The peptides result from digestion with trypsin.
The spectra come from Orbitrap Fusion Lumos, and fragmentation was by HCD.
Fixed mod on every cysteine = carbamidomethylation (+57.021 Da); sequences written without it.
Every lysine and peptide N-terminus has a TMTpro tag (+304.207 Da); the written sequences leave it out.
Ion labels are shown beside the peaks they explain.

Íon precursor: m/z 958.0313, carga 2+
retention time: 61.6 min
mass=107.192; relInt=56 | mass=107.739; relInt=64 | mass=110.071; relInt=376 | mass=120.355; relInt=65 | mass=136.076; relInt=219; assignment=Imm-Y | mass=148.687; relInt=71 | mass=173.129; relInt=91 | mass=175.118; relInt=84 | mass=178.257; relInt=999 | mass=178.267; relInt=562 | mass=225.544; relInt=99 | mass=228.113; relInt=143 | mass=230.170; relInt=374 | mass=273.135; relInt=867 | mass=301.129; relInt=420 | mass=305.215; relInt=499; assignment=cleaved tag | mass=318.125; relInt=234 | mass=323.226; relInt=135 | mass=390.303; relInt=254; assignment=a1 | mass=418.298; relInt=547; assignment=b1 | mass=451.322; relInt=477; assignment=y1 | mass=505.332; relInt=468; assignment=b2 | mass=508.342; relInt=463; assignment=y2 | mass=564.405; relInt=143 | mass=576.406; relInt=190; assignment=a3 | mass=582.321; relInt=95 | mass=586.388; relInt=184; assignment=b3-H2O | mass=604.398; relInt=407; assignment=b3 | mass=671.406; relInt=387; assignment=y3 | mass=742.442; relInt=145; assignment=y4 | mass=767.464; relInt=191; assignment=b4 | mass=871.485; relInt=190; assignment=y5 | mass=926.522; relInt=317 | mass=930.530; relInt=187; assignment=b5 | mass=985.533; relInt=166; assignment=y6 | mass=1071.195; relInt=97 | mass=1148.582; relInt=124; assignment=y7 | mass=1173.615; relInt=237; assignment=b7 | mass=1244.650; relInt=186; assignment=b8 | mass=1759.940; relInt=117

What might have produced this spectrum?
{"ISVYYNEAYGK": "99%"}

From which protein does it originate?
Tubulin beta-1 chain (Tubb1, A2AQ07), residues 47 to 57.

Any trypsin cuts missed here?
None.